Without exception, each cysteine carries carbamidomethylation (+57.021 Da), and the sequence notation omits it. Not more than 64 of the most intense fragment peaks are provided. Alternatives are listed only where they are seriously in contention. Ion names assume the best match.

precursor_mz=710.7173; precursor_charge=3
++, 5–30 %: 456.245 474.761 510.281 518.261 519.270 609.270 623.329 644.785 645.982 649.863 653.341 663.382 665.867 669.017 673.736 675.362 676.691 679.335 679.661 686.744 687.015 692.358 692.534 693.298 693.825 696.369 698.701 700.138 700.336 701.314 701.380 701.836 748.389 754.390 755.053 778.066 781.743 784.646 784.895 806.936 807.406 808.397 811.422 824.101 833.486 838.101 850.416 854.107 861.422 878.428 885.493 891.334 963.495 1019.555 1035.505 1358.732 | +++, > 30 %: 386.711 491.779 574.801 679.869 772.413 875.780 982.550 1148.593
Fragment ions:
y4+	519.270
y6+ +GV	675.362
y7+ +P	772.413
y7++	386.711
y8+ +I	885.493
y9+ +P	982.550
y9++	491.779
b6+	663.382
b8+ +GI	833.486
b9++ +D	474.761
b10+ +A	1019.555
b10++	510.281
b11+ +E	1148.593
b11++	574.801
b12++ +P	623.329
b13+ +I	1358.732
b13++	679.869
Putative peptide: VHVIDVGIDAEPIPGVVNMR
Chance of being right: 0.90
Theoretical neutral mass: 2129.1303 Da
Mass error: -0.1 ppm
Matched intensity: 55%
Bond coverage: 9 of 19
Measured neutral mass: 2129.130 Da
Stretches of unproven order: V1-V6, G7-I8, G15-V16, V17-R20

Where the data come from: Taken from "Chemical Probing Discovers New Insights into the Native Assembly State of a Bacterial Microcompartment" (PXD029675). The sample was prepared from Salmonella enterica subsp. enterica serovar Typhimurium str. LT2. Microcompartments cross-linked with DSSO (1 h, room temperature), quenched with DTT, S-Trap trypsin digestion; Orbitrap Fusion Lumos with ETD, MS2 or MS2-MS3 acquisition for cross-link identification. Conditions of this sample: strain: LT2; treatment: DSSO cross-linker. The digesting enzyme was trypsin. Recorded with CID fragmentation (instrument: Orbitrap Fusion Lumos).